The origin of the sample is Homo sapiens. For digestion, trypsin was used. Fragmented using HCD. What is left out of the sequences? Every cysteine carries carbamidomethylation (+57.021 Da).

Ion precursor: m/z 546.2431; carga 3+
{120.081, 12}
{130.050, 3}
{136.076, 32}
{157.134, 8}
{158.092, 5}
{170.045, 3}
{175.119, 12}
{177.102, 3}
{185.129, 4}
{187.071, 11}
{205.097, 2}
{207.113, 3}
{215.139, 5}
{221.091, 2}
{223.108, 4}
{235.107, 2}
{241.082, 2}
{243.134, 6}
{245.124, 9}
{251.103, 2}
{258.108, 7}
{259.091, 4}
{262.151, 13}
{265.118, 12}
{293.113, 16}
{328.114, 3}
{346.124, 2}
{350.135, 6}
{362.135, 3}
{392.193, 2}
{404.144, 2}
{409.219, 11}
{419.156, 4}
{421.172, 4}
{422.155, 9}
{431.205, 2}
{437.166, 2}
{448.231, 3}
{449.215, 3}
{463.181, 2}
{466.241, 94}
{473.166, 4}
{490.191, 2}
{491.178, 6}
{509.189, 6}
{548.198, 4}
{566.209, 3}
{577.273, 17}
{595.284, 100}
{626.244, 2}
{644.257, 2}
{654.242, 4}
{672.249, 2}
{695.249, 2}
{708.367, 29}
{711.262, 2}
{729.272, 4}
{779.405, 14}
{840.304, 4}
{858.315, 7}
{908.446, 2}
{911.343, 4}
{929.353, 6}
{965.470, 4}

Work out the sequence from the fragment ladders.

The neutral mass of the precursor (m/z 546.2431, 3+) is 1635.707 Da.

y ladder, read from the C-terminal end, beginning with water plus a proton (19.018):
y1 175.119: +156.101 = R
y2 262.151: +87.032 = S
y3 409.219: +147.068 = F
y4 466.241: +57.022 = G
y5 595.284: +129.043 = E
y6 708.367: +113.083 = L/I
y7 779.405: +71.038 = A
y8 908.446: +129.041 = E
y9 965.470: +57.024 = G
Subtracting the last y ion from MH+: 671.24 = a gap that this step does not resolve

Stepping through the b ions from the N-terminus, beginning from a proton (1.007):
b2 293.113: +292.106 = a gap that fits E + Y (order open)
b3 422.155: +129.042 = E
b4 509.189: +87.034 = S
b5 672.249: +163.060 = Y
b6 729.272: +57.023 = G
b7 858.315: +129.043 = E
b8 929.353: +71.038 = A

Putting the steps together: (292.106 Da)ESYGEALEGFSR. This is not a full sequence. L stands for leucine or isoleucine, which have the same mass.

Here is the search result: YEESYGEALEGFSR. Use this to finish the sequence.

292.106 Da is YE, whose residues add up to 292.106.
The peptide's calculated mass is 1635.705 Da.

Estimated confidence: 99%
Fragment matches:
y1: 175.12
y2: 262.15
y3: 409.22
y4: 466.24
y5: 595.28
y6: 708.37
y7: 779.41
y8: 908.45
y9: 965.47
b2: 293.11
b3: 422.16
b4: 509.19
b5: 672.25
b6: 729.27
b7: 858.32
b8: 929.35
y1-NH3: 158.09
y2-NH3: 245.12
y3-NH3: 392.19
y4-H2O: 448.23
y4-NH3: 449.22
y5-H2O: 577.27
b3-H2O: 404.14
b4-H2O: 491.18
b5-H2O: 654.24
b6-H2O: 711.26
b7-H2O: 840.30
b8-H2O: 911.34
a2: 265.12
a5: 644.26
int(AL-CO): 157.13
int(GF-CO): 177.10
int(AL): 185.13
int(GE): 187.07
int(GF): 205.10
int(FS-CO): 207.11
int(LE-CO): 215.14
int(YG): 221.09
int(SY-CO): 223.11
int(FS): 235.11
int(EE-H2O): 241.08
int(LE): 243.13
int(SY): 251.10
int(GEA): 258.11
int(EE): 259.09
int(EES-H2O): 328.11
int(EES): 346.12
int(YGE): 350.14
int(YGEA): 421.17
int(ESYG): 437.17
imm. F: 120.08
imm. Y: 136.08